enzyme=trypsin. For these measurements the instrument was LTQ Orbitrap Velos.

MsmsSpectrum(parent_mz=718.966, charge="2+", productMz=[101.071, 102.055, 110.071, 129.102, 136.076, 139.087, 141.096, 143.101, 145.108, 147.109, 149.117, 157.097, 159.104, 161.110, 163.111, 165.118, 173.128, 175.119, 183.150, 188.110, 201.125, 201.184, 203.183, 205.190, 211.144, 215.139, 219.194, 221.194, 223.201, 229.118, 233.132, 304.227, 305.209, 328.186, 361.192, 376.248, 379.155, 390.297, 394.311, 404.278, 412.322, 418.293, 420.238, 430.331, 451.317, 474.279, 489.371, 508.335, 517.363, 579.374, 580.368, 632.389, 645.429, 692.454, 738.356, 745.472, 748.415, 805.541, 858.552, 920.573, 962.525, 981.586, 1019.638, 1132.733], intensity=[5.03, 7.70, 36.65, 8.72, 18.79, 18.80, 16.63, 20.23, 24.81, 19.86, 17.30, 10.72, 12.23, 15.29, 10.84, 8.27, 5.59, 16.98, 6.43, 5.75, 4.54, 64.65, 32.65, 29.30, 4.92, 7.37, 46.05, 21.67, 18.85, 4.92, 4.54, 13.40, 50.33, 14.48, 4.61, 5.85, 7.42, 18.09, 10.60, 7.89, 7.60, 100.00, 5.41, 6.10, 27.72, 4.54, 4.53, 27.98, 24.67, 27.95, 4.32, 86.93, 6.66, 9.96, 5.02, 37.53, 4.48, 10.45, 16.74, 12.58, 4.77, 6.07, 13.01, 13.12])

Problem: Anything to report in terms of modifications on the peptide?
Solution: Yes: an iTRAQ 8-plex tag on the N-terminus and an iTRAQ 8-plex tag on K8.

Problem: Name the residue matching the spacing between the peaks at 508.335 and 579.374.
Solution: The two peaks differ by 71.039; this matches alanine (A), residue mass 71.037.

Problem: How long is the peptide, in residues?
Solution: The peptide has 8 residues.

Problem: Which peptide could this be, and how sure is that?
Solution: [+304.2054]-IVDLIAGK[+304.2054]
Confidence: 99%

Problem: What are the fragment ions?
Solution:
- 305.209: cleaved tag
- 328.186: VDL internal
- 390.297: a1
- 418.293: b1
- 451.317: y1
- 489.371: a2
- 508.335: y2
- 517.363: b2
- 579.374: y3
- 632.389: b3
- 692.454: y4
- 745.472: b4
- 805.541: y5
- 858.552: b5
- 920.573: y6
- 1019.638: y7

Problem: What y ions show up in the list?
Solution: y1, y2, y3, y4, y5, y6 and y7.

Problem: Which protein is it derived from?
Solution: Redoxin domain-containing protein (PTTT1_LOCUS50201, A0A8J9X9T1), residues 72 to 79.

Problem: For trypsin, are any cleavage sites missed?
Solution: Zero missed sites.

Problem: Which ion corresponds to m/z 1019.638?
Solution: m/z 1019.638, ion y7, the last 7 residues (VDLIAGK), charge 1+.